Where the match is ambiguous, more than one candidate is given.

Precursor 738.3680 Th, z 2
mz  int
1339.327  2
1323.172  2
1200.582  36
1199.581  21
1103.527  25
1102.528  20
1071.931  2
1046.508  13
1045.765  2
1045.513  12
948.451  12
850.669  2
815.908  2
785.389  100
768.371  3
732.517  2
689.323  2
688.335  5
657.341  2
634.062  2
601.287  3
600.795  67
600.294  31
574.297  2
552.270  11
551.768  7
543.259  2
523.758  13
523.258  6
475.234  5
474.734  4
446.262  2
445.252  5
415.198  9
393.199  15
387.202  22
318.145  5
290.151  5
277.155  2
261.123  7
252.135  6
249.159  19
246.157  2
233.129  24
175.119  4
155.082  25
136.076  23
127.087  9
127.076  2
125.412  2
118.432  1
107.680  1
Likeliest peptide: YIPGPYPNEQAAR - 0.99
Molecular formula: C67H98N18O20
Explained intensity: 70%
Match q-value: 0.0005
Source protein: Cytochrome c1, heme protein, mitochondrial (CYT1, P07143)
Cleavage: one end was not made by the enzyme
Peak annotations:
785.389 y7
600.294 y11 2+
155.082 internal PG
1103.527 y10 isotope
233.129 internal PY-CO
136.076 immonium Y
1199.581 y11
1102.528 y10
249.159 a2
393.199 y7 2+
1046.508 y9 isotope
948.451 y8
1045.513 y9
127.087 internal PG-CO
415.198 internal PGPY
551.768 y10 2+
261.123 internal PY
523.258 y9 2+
252.135 internal PGP
318.145 internal GPY
475.234 y8 2+ isotope
688.335 y6
445.252 y4
474.734 y8 2+
175.119 y1
768.371 y7-NH3
277.155 b2
574.297 y5
543.259 y10-NH3 2+
246.157 y2

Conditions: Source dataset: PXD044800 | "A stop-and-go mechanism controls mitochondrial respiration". Organism(s): Saccharomyces cerevisiae. The sample: material: mitochondria. The protease here was trypsin. Data acquired on Orbitrap Exploris 480.